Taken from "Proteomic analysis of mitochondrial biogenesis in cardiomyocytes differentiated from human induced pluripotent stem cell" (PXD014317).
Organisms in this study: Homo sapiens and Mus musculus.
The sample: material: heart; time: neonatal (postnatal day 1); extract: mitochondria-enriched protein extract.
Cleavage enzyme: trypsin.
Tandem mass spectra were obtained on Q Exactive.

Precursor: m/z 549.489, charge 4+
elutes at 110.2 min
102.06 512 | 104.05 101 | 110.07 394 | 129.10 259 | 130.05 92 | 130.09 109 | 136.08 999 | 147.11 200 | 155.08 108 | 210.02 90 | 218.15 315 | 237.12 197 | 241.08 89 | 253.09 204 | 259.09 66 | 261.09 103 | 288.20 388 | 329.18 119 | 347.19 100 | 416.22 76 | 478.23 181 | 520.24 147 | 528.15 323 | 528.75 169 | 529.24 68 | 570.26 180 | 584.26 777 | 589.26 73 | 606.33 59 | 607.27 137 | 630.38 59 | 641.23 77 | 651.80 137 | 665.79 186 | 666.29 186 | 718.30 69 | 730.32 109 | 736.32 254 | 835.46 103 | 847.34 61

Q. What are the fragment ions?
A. 147.11 y1, 218.15 y2, 347.19 y3, 478.23 y4, 607.27 y5, 736.32 y6, 253.09 b2, 528.15 b4, 641.23 b5, 520.24 b8++, 584.26 b9++, 665.79 b10++, 730.32 b11++, 129.10 y1-H2O, 130.09 y1-NH3, 329.18 y3-H2O, 589.26 y5-H2O, 718.30 y6-H2O, 847.34 y7-H2O, 241.08 internal EE-H2O, 259.09 internal EE, 261.09 internal EM, 102.06 imm E, 104.05 imm M, 110.07 imm H, 136.08 imm Y, 666.29 b10++ isotope

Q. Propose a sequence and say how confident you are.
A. HDC[+57.0215]DLLREQYEEEMEAK, secure

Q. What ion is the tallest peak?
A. m/z 136.08 is assigned as imm Y, that is, the immonium ion of tyrosine.

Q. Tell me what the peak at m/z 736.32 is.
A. m/z 736.32 represents y6, namely the last 6 residues (EEMEAK), charge 1+.

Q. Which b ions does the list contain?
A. b2, b4, b5, b8, b9, b10 and b11.

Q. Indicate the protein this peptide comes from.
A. Myosin-6 (Myh6, Q02566, Mus musculus), residues 1340 to 1356.